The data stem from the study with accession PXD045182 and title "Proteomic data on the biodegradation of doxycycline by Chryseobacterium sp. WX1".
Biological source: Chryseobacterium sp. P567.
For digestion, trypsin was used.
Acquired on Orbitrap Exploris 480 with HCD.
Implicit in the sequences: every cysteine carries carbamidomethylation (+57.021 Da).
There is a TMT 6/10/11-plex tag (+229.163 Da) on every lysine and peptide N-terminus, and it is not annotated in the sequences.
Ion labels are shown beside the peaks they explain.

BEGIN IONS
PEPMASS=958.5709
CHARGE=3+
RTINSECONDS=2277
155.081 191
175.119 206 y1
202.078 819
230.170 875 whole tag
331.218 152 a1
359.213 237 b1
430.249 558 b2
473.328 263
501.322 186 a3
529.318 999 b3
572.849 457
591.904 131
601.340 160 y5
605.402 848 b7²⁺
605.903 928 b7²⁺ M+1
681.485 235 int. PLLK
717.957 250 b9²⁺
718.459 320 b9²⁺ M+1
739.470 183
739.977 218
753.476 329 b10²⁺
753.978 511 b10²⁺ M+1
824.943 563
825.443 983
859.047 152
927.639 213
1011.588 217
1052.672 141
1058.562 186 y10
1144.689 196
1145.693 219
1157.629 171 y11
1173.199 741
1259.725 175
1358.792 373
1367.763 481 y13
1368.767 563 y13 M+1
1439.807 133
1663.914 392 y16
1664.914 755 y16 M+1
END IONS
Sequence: Q[+0.9840]AVPLLKPQAPIVGTGLEQQVAR isolated at M+1 (80%); else Q[+0.9840]AVPLLKPQ[+0.9840]APIVGTGLEQQVAR (5%)
Either deamidation, or the instrument picked a heavier isotope.
Measured neutral mass: 2872.691 Da (M+1 peak)